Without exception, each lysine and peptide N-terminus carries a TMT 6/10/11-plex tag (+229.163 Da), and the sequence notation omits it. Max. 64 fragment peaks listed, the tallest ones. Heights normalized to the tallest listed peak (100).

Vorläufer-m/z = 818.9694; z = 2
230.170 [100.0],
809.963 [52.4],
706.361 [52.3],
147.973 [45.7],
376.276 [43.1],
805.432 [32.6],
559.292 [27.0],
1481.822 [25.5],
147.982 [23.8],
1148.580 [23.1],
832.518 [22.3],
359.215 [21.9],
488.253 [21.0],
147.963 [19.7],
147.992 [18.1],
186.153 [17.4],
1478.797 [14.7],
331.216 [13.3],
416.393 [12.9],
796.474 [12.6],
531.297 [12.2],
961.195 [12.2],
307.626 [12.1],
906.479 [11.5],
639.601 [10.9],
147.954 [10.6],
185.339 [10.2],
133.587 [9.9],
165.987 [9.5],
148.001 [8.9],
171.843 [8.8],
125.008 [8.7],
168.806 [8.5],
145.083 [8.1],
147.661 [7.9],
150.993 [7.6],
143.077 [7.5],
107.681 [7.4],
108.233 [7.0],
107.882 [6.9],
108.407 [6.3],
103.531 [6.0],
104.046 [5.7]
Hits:
- EEAFVTQNIK 0.99
Molecular formula: C68[13C]8H123N15[15N]2O22
Mass error: +0.3 ppm
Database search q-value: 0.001
Source protein: Box C/D snoRNA protein 1 (ZNHIT6, A0A8C0NFZ0)
Residues: 161-170
Residues the ladder does not order: Q7-N8
Annotation: whole tag at 230.170 | precursor-18^2+ at 809.963 | b4 at 706.361 | y1 at 376.276 | b5 at 805.432 | b3 at 559.292 | b8 at 1148.580 | y5 at 832.518 | b1 at 359.215 | b2 at 488.253 | a1 at 331.216 | a3 at 531.297 | b6 at 906.479

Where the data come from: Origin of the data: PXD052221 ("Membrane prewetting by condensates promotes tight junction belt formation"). The specimen is from Canis lupus familiaris. Conditions of this sample: strain: MDCK-II. Proteolytic enzyme: trypsin. The instrument in this experiment was Orbitrap Fusion Lumos.